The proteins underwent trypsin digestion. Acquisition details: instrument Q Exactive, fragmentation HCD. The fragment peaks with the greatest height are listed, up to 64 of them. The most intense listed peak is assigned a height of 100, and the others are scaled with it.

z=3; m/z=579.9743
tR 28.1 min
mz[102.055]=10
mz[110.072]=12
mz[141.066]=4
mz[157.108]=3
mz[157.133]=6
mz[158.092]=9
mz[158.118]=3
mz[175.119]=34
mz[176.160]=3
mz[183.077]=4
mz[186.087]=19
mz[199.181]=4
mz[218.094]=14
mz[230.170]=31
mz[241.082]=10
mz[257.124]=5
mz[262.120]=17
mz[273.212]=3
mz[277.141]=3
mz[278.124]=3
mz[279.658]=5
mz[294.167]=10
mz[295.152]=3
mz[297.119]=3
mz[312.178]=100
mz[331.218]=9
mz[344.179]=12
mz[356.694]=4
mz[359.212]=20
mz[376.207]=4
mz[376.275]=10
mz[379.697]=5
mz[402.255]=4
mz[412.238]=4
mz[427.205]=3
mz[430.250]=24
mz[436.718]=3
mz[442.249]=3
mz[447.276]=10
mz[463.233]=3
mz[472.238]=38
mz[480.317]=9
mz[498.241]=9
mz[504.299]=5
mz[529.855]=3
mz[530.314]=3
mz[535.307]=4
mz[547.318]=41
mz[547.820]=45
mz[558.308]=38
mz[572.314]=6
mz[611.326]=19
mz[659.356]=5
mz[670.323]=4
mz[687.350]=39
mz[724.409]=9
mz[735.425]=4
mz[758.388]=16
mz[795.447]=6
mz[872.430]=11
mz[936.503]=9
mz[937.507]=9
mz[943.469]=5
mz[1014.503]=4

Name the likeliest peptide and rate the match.
[TMT6plex]-EAQEANAAILADHR (secure)

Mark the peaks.
102.055 imm(E); 110.072 imm(H); 157.108 y1-18; 158.092 y1-17; 175.119 y1; 186.087 AN internal; 230.170 intact tag; 257.124 ANA internal; 294.167 y2-18; 295.152 y2-17; 312.178 y2; 331.218 a1; 359.212 b1; 402.255 a2; 412.238 b2-18; 427.205 y3; 430.250 b2; 498.241 y4; 530.314 a3; 558.308 b3; 611.326 y5; 659.356 a4; 670.323 b4-17; 687.350 b4; 724.409 y6; 758.388 b5; 795.447 y7; 872.430 b6; 943.469 b7; 1014.503 b8

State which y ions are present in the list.
y1, y2, y3, y4, y5, y6 and y7.

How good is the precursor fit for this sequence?
The theoretical m/z is 579.9742, which gives an error of +0.1 ppm.